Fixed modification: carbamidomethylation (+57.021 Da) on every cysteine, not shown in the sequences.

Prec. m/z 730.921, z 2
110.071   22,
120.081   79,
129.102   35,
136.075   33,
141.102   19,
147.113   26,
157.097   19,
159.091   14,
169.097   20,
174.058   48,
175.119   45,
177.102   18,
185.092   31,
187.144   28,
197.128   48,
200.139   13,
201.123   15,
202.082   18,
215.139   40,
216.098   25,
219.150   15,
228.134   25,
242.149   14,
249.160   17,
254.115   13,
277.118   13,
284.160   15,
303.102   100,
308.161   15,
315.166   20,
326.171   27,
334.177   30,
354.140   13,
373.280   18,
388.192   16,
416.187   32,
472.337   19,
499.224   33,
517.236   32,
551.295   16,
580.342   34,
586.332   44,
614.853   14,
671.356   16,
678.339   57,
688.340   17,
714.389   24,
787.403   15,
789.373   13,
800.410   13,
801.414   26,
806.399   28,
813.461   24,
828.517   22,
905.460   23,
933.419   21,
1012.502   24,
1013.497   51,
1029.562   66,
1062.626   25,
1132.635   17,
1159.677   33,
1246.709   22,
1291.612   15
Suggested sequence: ITSPSFNELVILK [secure, 99%]
Modifications: none; Theoretical neutral mass: 1459.8286 Da; Backbone bonds with an ion: 6 of 12; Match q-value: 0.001; Precursor neutral mass: 1459.827 Da; Stretches of unproven order: I1-T2, S5-F6, N7-V10
Fragment matches: 147.113: y1; 373.280: y3; 828.517: y7; 1062.626: y9; 1159.677: y10; 580.342: y10²⁺; 1246.709: y11; 215.139: b2; 129.102: y1-H2O; 614.853: y11-H2O²⁺; 197.128: b2-H2O; 284.160: b3-H2O; 187.144: a2; 120.081: Imm-F

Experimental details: Organism of origin: Arabidopsis thaliana. Sample details: genotype: PRR9:PRR9-GFP transgenic; material: seedlings; treatment: blue light 40 µmol m-2 s-1; time: 5 h blue light from ZT0 (ZT5); medium: MS medium with 3% sucrose; extract: GFP-Trap immunoprecipitation of PRR9-GFP, on-bead trypsin digest. Proteolytic enzyme: trypsin. The fragmentation method was HCD, and the measurements were made on Orbitrap Fusion Lumos.